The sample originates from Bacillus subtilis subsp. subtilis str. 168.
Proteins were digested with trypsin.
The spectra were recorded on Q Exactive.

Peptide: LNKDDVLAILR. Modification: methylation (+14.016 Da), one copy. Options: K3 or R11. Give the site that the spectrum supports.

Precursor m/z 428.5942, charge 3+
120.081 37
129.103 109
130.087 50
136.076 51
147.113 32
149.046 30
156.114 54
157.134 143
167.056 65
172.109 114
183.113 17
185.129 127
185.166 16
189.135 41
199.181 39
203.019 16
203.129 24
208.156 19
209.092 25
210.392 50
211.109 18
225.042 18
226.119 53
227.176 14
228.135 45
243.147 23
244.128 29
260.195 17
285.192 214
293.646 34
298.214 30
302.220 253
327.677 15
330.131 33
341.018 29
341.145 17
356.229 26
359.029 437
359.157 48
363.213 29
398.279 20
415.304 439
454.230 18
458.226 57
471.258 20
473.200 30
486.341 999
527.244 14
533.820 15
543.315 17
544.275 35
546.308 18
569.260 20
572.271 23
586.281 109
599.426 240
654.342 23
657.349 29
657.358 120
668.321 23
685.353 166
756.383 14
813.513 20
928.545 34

R11 is the site: LNKDDVLAILR[Methyl]. With the modification on R11 there is a fit to y2 at 302.220, y3 at 415.304 and y4 at 486.341; with it on K3 there is not.

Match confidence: good, 90%
Labelled peaks: 486.341 -> y4, 415.304 -> y3, 302.220 -> y2, 599.426 -> y5, 285.192 -> y2-NH3, 685.353 -> b6, 157.134 -> int LA-CO, 185.129 -> int LA, 657.358 -> a6, 172.109 -> y1-NH3, 586.281 -> b5, 458.226 -> int KDDV, 359.157 -> int KDD, 228.135 -> b2, 189.135 -> y1, 199.181 -> int IL-CO, 928.545 -> y8, 293.646 -> b5 2+, 330.131 -> int DDV, 473.200 -> int NKDD, 298.214 -> int LAI, 244.128 -> int KD, 356.229 -> b3, 668.321 -> b6-NH3, 243.147 -> int NK, 813.513 -> y7, 471.258 -> b4, 398.279 -> y3-NH3, 569.260 -> b5-NH3, 208.156 -> y3 2+, 454.230 -> b4-NH3, 211.109 -> b2-NH3, 227.176 -> int IL